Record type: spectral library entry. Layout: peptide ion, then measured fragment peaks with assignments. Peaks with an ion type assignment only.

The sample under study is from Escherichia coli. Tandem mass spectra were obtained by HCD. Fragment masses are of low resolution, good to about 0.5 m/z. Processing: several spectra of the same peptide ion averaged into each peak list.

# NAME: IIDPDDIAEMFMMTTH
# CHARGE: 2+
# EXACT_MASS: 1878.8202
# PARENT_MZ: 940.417
227.24,66 "b2"
257.09,38 "y2"
342.25,100 "b3"
358.25,63 "y3"
471.28,34 "y4-H2O"
489.31,48 "y4"
526.28,26 "a5"
554.35,39 "b5"
620.37,39 "y5"
767.39,46 "y6"
898.48,68 "y7"
899.46,30 "y7 isotope"
1027.56,43 "y8"
1028.38,30 "y8 isotope"
1098.44,96 "y9"
1099.45,52 "y9 isotope"
1211.60,34 "y10"
1441.65,28 "y12"
END
Confidence in the match: secure, 99%

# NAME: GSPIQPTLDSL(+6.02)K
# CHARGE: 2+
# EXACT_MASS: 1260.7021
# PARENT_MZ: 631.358
224.18,11 "b3-H2O"
242.17,6 "b3"
327.29,5 "a4"
353.27,6 "y3"
355.24,4 "b4"
468.29,8 "y4"
559.41,28 "y10++"
581.37,5 "y5"
682.48,3 "y6"
761.48,3 "y7-H2O"
779.56,100 "y7"
780.52,21 "y7 isotope"
889.51,19 "y8-H2O"
890.53,31 "y8-NH3"
907.56,20 "y8"
908.55,7 "y8 isotope"
1020.62,18 "y9"
1021.64,3 "y9 isotope"
1117.65,8 "y10"
1118.59,2 "y10 isotope"
END
Confidence in the match: secure, 99%

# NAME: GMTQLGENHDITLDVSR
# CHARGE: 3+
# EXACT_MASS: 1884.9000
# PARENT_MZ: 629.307
262.18,11 "y2"
343.17,7 "y3-H2O"
361.26,27 "y3"
362.30,7 "y3 isotope"
400.21,7 "b4-H2O"
476.33,11 "y4"
528.51,17 "y9++"
531.25,6 "b5"
585.47,22 "y10++"
589.35,10 "y5"
650.23,9 "y11++"
672.30,6 "y6-H2O"
678.62,100 "y12++"
690.41,31 "y6"
691.34,7 "y6 isotope"
700.30,7 "b7-NH3"
705.80,6 "b13++"
735.03,90 "y13++"
799.02,9 "y14++"
803.52,20 "y7"
804.52,11 "y7 isotope"
849.68,47 "y15++"
918.52,35 "y8"
919.51,13 "y8 isotope"
1055.48,12 "y9 or a10"
1169.62,9 "y10"
1355.67,11 "y12"
1356.72,6 "y12 isotope"
END
Confidence in the match: secure, 99%

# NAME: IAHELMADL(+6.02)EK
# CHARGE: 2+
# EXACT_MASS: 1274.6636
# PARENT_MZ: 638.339
395.26,41 "y3"
451.28,44 "b4"
510.32,45 "y4"
547.40,9 "b5-NH3"
564.36,31 "b5"
825.46,76 "y7"
826.45,27 "y7 isotope"
863.55,9 "b8-H2O"
881.45,46 "b8"
954.55,100 "y8"
955.49,40 "y8 isotope"
END
Confidence in the match: secure, 99%

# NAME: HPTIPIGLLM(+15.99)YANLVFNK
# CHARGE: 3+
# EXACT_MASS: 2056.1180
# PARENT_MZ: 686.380
235.17,34 "b2"
261.19,31 "y2"
358.85,34 "b7++"
408.31,58 "y3"
409.39,15 "y3 isotope"
415.27,16 "b8++"
431.26,14 "b4-H2O"
449.27,24 "b4"
472.06,37 "b9++"
489.34,8 "y4-H2O"
507.35,23 "y4"
545.51,28 "b10++"
617.97,8 "b11-H2O++"
620.44,13 "y5"
641.38,11 "b6-H2O"
659.46,24 "b6"
716.45,79 "b7"
717.52,40 "b7 isotope"
734.43,30 "y6"
735.47,14 "y6 isotope"
776.13,8 "b14++"
805.49,47 "y7"
806.59,19 "y7 isotope"
829.50,100 "b8"
830.47,43 "b8 isotope"
924.58,8 "b9-H2O"
942.59,23 "b9"
943.53,16 "b9 isotope"
968.57,58 "y8"
969.53,33 "y8 isotope"
1071.60,10 "b10-H2O"
1089.62,21 "b10"
1090.68,12 "b10 isotope"
1115.58,27 "y9"
1116.61,24 "y9 isotope"
1228.69,8 "y10"
END
Confidence in the match: secure, 99%